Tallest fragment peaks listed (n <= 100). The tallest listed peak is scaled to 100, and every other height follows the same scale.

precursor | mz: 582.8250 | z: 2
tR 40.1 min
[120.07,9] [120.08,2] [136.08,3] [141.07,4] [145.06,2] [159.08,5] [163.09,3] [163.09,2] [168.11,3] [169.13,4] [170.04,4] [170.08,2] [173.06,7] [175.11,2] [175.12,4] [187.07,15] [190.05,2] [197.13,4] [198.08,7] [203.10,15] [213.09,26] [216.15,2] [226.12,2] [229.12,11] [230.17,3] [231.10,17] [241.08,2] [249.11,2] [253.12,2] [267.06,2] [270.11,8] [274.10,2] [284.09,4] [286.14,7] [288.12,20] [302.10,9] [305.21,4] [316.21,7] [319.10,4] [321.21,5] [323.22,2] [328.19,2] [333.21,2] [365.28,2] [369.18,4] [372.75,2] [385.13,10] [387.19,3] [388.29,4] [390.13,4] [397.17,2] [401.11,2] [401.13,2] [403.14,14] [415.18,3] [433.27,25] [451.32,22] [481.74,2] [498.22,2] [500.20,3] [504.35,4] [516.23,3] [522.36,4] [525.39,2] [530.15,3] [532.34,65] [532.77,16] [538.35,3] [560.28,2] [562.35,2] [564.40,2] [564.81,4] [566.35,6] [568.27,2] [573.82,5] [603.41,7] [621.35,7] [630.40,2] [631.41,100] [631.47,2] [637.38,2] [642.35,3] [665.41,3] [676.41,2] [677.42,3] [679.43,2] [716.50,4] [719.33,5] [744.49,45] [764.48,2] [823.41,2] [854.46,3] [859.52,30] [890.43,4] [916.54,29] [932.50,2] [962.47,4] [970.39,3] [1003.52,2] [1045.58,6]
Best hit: [+304.2071]-QVVIDGET - very high, 99%
PTMs: a TMTpro tag on the N-terminus
Calculated monoisotopic mass: 1163.6359 Da
Error: -0.4 ppm
Cleavages seen: 7 of 7
Precursor neutral mass: 1163.635 Da
Cleavage: one end was not made by the enzyme
Residues whose order the peaks leave open: none
Fragment ions:
120.07	y(1)+
249.11	y(2)+
433.27	b(1)+
532.34	b(2)+
631.41	b(3)+
744.49	b(4)+
859.52	b(5)+
916.54	b(6)+
1045.58	b(7)+
231.10	y(2)-H2O+
288.12	y(3)-H2O+
403.14	y(4)-H2O+
516.23	y(5)-H2O+
504.35	a(2)+
603.41	a(3)+
716.50	a(4)+
573.82	parent-H2O++
145.06	internal DG-CO
159.08	internal GE-CO
173.06	internal DG
187.07	internal GE
229.12	internal ID
284.09	internal DGE-H2O
286.14	internal IDG
302.10	internal DGE
328.19	internal VID
415.18	internal IDGE
305.21	tag ion

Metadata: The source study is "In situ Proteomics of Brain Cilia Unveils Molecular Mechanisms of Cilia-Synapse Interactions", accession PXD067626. The sample is from Mus musculus. Digest: trypsin. Fragmentation = HCD.